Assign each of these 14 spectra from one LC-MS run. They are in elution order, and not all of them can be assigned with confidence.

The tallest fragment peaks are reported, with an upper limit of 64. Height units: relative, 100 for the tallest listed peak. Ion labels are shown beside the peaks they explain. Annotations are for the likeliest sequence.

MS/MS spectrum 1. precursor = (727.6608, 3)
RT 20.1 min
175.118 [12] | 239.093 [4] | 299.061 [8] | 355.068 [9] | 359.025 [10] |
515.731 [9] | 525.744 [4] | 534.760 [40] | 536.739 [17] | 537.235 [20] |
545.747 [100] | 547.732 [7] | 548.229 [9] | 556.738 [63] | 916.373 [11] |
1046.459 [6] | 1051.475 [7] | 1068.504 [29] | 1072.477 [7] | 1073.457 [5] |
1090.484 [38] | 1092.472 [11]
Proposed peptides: unassigned

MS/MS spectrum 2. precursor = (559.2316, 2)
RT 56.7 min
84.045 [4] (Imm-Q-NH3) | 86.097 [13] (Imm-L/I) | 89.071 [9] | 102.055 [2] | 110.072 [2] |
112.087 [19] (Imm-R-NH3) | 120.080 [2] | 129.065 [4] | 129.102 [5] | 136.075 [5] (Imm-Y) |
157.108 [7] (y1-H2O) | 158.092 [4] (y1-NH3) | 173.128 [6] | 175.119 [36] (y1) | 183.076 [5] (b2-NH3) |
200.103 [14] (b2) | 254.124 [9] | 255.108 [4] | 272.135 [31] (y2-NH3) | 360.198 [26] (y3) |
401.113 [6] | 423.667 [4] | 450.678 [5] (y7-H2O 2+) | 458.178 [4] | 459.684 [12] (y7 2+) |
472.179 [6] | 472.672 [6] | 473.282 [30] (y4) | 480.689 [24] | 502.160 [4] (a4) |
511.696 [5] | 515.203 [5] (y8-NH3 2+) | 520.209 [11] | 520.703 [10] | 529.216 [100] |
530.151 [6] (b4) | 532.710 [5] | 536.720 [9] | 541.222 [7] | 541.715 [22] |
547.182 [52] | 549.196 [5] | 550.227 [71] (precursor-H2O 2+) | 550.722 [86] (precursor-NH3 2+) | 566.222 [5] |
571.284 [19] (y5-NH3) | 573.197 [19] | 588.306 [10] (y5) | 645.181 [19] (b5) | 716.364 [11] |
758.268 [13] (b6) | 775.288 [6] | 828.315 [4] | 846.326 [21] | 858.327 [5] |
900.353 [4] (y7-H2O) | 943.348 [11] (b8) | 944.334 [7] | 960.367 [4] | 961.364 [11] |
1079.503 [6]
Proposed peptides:
1) AQYEDIANR plus a calcium ion in place of two protons (+37.947 Da), site not determined (prob. 0.90)

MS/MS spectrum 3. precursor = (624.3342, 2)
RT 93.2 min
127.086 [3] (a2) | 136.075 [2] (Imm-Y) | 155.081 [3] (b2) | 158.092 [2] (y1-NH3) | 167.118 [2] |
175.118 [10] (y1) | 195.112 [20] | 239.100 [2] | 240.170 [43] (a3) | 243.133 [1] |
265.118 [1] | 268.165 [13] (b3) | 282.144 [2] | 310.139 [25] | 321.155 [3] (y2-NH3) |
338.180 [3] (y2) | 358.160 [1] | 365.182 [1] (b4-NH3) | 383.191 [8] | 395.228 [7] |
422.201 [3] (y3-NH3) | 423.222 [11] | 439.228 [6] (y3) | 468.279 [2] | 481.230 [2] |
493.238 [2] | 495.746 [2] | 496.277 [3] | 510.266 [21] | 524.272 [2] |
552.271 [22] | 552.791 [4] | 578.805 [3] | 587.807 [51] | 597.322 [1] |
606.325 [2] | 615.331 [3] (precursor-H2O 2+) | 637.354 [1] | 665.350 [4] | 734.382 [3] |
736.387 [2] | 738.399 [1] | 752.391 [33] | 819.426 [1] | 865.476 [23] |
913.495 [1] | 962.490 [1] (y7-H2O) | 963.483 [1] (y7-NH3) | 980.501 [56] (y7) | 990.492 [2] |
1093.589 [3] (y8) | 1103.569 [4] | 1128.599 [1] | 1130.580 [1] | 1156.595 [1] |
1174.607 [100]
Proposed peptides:
1) T(-h2o)ALNRRDTYR (prob. 0.85)
2) something else (prob. 0.15)
Chemical formula: C52H86N20O16
Calculated mass: 1246.6531 Da
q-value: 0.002
Order not shown by the fragments: T1-A2, N4-D7

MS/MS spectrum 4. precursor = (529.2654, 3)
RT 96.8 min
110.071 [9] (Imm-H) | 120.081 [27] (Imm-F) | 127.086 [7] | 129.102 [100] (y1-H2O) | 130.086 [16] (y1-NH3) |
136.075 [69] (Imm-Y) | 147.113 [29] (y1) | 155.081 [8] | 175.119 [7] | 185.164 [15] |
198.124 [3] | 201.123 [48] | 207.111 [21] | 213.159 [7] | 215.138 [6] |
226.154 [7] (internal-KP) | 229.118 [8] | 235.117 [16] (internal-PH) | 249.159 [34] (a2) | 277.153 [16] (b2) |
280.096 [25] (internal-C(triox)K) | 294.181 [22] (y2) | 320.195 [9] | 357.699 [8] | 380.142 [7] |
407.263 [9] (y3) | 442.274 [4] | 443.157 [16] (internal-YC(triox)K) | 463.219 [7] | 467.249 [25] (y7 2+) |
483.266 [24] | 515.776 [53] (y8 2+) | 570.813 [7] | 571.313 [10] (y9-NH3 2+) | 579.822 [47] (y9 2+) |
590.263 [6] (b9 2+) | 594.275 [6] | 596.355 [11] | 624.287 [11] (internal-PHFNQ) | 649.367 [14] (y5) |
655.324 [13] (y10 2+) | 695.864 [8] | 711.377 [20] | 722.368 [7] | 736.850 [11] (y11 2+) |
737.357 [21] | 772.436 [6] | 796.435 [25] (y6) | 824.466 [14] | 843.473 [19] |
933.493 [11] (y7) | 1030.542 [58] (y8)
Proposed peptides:
1) IYC(triox)KPHFNQLFK (prob. 0.90)
Chemical formula: C74H108N18O19S
Calculated mass: 1584.7759 Da
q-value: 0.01
Order not shown by the fragments: N8-Q9

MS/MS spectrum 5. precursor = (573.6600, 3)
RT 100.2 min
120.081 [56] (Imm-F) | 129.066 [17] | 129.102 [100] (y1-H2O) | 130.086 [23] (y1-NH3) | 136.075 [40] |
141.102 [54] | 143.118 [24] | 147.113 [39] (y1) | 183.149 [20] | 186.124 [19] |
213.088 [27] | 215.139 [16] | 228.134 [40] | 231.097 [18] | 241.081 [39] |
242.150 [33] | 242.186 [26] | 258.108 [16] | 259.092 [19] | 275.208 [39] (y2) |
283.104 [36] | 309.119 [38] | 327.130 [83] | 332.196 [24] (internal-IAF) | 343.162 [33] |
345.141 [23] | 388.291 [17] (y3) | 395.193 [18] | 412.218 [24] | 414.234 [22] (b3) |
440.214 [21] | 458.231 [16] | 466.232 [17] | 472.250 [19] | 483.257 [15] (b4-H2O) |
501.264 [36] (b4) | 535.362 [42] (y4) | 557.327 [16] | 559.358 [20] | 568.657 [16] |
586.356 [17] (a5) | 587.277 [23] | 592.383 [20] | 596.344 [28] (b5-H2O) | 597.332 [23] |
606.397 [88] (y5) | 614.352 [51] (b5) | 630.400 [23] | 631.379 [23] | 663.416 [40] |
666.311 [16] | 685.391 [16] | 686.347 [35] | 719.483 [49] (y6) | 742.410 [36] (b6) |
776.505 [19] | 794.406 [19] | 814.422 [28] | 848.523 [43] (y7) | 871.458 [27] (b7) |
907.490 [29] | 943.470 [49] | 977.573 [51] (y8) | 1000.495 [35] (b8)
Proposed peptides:
1) K(cam)VESLQEEIAFLKK (prob. 0.50)
2) (cam)-KVESLQEEIAFLKK (prob. 0.20)
3) KVE(cam)SLQEEIAFLKK (prob. 0.05)
4) something else (prob. 0.25)
Localization is not certain.

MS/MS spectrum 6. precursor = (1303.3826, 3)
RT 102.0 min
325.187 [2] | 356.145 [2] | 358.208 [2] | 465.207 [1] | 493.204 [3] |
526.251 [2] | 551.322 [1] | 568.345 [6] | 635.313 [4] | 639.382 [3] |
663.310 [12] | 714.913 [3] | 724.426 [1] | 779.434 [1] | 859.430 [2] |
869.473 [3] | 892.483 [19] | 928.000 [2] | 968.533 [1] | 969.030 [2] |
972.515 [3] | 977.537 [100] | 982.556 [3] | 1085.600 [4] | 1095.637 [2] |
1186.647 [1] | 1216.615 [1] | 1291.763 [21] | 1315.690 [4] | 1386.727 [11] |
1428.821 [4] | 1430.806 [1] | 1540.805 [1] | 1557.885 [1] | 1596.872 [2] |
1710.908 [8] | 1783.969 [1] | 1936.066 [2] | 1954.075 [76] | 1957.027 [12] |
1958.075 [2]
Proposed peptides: unidentified

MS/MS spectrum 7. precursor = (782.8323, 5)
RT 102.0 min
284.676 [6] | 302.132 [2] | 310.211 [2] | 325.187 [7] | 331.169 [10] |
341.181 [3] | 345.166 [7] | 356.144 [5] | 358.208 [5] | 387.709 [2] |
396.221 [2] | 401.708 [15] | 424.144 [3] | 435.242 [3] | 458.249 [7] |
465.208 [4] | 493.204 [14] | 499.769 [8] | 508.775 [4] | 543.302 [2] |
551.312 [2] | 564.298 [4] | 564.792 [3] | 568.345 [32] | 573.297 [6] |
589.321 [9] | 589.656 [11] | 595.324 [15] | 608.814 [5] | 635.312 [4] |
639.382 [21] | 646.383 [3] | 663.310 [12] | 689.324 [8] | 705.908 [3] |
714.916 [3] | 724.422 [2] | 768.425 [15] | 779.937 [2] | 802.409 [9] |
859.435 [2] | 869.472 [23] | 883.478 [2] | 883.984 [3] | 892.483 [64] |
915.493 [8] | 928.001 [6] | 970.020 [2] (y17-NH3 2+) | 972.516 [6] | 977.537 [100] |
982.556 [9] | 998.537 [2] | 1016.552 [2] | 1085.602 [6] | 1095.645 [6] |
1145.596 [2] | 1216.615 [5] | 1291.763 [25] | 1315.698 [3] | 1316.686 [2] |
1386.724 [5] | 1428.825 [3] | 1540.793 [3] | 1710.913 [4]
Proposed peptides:
1) VQVEVKSVQESGTLPLMEEC(cam)ILSVGIGC(cam)VKVRPLR (prob. 0.30)
2) something else (prob. 0.70)

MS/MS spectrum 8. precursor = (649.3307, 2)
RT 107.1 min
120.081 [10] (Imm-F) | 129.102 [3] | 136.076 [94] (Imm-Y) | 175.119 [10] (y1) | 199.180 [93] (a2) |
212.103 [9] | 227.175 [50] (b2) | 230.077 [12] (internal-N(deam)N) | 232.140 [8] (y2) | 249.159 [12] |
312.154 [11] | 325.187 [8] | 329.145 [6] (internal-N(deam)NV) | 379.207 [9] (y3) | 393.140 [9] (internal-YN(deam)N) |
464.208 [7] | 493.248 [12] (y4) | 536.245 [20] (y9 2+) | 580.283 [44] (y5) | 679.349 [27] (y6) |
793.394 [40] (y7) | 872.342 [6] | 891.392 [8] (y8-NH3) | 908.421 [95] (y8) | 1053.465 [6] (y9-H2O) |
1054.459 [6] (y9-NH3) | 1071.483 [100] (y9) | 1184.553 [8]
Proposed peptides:
1) LLYN(deam)NVSNFGR (prob. 0.98)
Chemical formula: C58H88N16O18
Calculated mass: 1296.6463 Da
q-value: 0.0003
Order not shown by the fragments: none

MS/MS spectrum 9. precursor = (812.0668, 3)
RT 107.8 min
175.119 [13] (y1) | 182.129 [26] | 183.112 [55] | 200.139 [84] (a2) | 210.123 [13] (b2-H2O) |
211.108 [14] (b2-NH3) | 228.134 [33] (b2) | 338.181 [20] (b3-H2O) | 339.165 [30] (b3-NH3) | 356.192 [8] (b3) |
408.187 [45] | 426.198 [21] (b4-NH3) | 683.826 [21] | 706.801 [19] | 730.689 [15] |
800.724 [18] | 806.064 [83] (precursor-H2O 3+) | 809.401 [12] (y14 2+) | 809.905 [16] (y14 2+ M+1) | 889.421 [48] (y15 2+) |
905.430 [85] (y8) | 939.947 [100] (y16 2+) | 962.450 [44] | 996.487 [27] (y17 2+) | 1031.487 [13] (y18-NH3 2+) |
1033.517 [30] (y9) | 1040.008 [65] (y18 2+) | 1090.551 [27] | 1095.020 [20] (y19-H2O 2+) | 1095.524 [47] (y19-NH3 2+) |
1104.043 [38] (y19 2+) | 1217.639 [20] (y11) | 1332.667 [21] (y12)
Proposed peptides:
1) QVQSLTC(cam)E(cam)VDALKGTNESLER (prob. 0.50)
2) QVQSLTC(cam)EVDALKGTNE(cam)SLER (prob. 0.10)
3) QVQSLTC(cam)EVDALKGTNESLE(cam)R (prob. 0.05)
4) QVQSLTC(cam)EVD(cam)ALKGTNESLER (prob. 0.05)
5) something else (prob. 0.30)
Localization is not certain.

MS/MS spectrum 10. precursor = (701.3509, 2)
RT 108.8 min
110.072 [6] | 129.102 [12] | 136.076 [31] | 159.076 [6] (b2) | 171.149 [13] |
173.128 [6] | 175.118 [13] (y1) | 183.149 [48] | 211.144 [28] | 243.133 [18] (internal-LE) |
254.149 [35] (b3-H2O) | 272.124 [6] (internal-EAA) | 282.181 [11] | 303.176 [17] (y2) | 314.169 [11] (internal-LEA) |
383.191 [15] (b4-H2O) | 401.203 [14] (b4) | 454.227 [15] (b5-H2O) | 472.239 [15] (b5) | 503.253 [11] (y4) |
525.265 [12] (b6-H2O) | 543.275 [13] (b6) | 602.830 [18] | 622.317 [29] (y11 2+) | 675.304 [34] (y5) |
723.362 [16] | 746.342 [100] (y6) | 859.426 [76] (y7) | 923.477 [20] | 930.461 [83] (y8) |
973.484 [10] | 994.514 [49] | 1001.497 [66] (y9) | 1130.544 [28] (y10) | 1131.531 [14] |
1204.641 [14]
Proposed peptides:
1) ASLEAAIAD(cam)AEQR (prob. 0.70)
2) something else (prob. 0.30)

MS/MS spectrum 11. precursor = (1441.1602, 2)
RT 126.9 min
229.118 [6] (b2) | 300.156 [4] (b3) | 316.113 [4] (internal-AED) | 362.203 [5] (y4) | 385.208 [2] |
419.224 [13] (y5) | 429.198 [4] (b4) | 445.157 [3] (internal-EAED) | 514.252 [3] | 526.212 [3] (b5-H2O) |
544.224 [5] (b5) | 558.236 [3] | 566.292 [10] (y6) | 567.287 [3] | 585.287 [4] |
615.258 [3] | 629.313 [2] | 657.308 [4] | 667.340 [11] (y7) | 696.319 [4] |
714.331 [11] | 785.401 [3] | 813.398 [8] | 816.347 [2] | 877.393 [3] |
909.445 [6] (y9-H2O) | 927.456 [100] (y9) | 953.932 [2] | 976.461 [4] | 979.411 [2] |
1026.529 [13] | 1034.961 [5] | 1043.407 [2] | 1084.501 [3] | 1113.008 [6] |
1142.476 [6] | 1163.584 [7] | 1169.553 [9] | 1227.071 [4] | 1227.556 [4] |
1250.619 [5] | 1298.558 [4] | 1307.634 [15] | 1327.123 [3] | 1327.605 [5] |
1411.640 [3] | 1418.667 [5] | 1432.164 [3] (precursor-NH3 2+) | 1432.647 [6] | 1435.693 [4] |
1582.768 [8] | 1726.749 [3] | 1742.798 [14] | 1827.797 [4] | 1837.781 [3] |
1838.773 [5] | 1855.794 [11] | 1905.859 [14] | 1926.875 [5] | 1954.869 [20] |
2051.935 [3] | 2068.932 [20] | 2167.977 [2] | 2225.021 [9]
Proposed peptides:
1) VEAEDVGVYYC(cam)ANLQELPYTFGGGTK as its M+1 isotope (prob. 0.90)
Chemical formula: C129H190N30O43S
Calculated mass: 2879.3324 Da
Order not shown by the fragments: V1-E2, V6-L17, P18-Y19, G23-K26

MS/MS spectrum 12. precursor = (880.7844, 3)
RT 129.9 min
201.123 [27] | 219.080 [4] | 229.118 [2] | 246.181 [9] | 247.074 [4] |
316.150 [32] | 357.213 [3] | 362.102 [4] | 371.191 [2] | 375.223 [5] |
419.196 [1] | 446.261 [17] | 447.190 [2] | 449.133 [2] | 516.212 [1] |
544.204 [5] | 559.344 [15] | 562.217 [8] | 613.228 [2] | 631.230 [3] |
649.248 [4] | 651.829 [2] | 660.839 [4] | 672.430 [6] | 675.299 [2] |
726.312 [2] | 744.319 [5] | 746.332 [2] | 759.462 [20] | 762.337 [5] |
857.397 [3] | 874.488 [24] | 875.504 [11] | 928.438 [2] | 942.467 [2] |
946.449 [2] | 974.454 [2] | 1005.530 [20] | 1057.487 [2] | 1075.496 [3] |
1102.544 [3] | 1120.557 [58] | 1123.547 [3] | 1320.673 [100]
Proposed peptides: not identified

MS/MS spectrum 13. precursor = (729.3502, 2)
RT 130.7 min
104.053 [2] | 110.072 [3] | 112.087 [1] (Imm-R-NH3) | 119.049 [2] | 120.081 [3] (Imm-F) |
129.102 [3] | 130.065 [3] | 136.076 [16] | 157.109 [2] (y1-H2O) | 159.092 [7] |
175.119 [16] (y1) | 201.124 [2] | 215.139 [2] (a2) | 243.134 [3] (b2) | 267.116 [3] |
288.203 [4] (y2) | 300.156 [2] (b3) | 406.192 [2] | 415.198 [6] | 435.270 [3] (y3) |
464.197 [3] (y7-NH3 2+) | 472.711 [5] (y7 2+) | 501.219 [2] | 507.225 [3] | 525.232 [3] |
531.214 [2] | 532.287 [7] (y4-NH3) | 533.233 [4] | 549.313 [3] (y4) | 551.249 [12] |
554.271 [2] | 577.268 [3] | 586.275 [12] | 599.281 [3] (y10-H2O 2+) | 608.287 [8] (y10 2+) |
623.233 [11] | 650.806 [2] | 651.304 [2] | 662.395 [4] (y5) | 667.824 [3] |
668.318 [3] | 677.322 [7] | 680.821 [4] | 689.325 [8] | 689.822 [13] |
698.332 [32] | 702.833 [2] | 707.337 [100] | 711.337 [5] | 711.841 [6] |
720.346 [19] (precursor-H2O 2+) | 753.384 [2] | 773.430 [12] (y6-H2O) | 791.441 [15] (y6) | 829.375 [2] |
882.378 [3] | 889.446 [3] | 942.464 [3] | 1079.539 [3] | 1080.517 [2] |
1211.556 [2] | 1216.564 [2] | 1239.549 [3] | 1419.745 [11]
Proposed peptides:
1) LEGLTDEINFLR, carrying a calcium ion in place of two protons (+37.947 Da) at an undetermined site (prob. 0.90)

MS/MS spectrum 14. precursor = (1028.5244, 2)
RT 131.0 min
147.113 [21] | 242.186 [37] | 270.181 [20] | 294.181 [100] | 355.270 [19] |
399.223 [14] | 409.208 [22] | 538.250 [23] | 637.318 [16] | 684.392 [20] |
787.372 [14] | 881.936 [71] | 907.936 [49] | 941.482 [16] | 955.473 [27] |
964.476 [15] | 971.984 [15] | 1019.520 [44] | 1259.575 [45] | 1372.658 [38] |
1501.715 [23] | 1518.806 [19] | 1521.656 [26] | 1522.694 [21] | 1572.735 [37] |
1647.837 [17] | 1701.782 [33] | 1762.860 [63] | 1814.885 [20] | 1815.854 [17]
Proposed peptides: unidentified

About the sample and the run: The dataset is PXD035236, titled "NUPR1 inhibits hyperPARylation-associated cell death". Organism(s): Homo sapiens. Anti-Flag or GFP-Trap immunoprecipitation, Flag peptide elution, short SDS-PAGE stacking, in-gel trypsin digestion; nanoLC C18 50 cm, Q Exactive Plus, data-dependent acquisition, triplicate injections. Conditions of this sample: strain: MiaPaCa-2; material: cell lysate immunoprecipitate; genotype: Flag-NUPR1 overexpression; treatment: control (complete DMEM); time: 24 h; extract: anti-Flag immunoprecipitation. Protein cleavage by trypsin. Recorded with HCD fragmentation (instrument: Q Exactive Plus).